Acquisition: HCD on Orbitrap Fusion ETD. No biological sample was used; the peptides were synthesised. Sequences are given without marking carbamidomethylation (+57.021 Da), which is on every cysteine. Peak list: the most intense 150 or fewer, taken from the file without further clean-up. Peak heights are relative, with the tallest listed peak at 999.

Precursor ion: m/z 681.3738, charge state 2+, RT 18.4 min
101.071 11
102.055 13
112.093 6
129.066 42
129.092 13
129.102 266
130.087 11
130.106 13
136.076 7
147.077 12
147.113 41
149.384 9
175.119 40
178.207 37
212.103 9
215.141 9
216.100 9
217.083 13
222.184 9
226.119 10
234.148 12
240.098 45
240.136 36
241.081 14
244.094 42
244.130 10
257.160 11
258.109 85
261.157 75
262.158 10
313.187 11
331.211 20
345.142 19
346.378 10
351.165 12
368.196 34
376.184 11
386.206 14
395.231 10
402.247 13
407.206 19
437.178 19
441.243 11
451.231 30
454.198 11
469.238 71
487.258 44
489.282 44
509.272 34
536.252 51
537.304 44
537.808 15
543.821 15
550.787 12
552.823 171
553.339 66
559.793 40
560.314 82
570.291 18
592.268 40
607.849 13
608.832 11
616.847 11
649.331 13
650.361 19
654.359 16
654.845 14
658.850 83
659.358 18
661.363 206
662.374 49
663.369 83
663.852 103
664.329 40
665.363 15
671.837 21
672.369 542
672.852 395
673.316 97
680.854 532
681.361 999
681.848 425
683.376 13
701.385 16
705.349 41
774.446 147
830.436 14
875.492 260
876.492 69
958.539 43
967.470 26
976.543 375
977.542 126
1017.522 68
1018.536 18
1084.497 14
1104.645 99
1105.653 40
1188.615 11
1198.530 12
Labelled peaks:
175.119  y1 +R
331.211  y3 +GV
402.247  y4 +A
489.282  y5 +S
560.314  y6 +A
661.363  y7 +T
774.446  y8 +L
875.492  y9 +T
976.543  y10 +T
1104.645  y11 +K
552.823  y11^2+
616.847  y12^2+ +Q
258.109  b2 +EQ
386.206  b3 +K
487.258  b4 +T
701.385  b6 +TL
257.160  y2-17
958.539  y10-18
543.821  y11-18^2+
607.849  y12-18^2+
240.098  b2-18
241.081  b2-17
368.196  b3-18
469.238  b4-18
570.291  b5-18
683.376  b6-18
102.055  a1
672.369  prec-18^2+
672.852  prec-17^2+
129.066  AG internal
215.141  TL internal
216.100  SAG internal
101.071  imm Q
662.374  y7 13C
876.492  y9 13C
977.542  y10 13C
1105.653  y11 13C
Rank 1: EQKTTLTASAGVR - almost certain, 99%
Molecular formula: C56H100N18O21 | Monoisotopic mass: 1360.7310 Da | Precursor mass error: +1.5 ppm | Share of listed intensity explained: 46% | Termini: one end was not made by the enzyme | Residues whose order the peaks leave open: G11-V12